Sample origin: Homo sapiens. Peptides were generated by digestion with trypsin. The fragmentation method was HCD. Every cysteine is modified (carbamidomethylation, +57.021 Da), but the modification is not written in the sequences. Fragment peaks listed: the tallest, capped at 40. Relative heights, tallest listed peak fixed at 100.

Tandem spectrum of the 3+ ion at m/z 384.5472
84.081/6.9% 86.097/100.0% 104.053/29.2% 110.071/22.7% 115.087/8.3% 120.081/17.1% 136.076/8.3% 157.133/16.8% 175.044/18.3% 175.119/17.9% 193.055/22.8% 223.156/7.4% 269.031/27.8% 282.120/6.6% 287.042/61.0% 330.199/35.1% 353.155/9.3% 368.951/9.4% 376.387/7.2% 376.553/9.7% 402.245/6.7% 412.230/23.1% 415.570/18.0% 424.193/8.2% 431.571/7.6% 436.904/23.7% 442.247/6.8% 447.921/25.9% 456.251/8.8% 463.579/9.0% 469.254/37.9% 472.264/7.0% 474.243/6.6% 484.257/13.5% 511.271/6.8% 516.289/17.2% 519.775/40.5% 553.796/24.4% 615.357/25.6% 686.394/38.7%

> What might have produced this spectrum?
IAGSHAVNGVAR [0.99]

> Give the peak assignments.
  86.097 L/I immonium
  110.071 H immonium
  157.133 a2
  175.119 y1
  282.120 internal GSH
  353.155 internal AGSH
  402.245 y4
  412.230 y8²⁺
  484.257 y10²⁺
  516.289 y5
  519.775 y11²⁺
  615.357 y6
  686.394 y7

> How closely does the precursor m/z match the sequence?
Theory gives m/z 384.5475; the error is then -0.8 ppm.

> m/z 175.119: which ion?
Identity of m/z 175.119: y1 - the last residue (R), charge 1+.

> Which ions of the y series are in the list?
y1, y4, y5, y6, y7, y8, y10 and y11.

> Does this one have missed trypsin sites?
Zero missed sites.